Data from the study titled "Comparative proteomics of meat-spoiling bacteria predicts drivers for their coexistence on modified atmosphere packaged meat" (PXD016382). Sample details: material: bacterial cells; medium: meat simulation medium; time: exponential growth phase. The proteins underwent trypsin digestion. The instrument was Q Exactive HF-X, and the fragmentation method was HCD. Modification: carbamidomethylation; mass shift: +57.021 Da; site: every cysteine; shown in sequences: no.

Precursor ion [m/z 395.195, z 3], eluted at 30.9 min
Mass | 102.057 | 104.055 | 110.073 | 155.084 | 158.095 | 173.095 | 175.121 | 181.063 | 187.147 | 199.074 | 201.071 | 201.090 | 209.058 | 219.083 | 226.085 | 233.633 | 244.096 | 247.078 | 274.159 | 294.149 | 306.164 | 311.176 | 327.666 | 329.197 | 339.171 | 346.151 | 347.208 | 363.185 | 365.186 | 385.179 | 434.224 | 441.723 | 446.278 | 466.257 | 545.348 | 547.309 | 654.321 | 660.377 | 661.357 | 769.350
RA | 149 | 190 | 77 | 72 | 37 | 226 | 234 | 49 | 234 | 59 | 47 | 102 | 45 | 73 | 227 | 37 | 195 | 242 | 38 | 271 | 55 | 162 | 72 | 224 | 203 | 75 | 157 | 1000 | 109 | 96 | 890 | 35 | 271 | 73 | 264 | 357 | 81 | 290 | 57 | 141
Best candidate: AETLDGMHPGR
Match confidence: high
Alternatives: none
Intensity explained: 25% | Source protein: Phenylalanine--tRNA ligase beta subunit (pheT, A0AAW8RFV6) | Taxon: Carnobacterium divergens
Assignments:
y1: 175.121
a2: 173.095
y3: 329.197
imm M: 104.055
imm E: 102.057
y7: 769.350
b2: 201.090
y7^2+: 385.179
y6: 654.321
imm H: 110.073
y4: 466.257
y6^2+: 327.666
y4^2+: 233.633
y1-17: 158.095
y8^2+: 441.723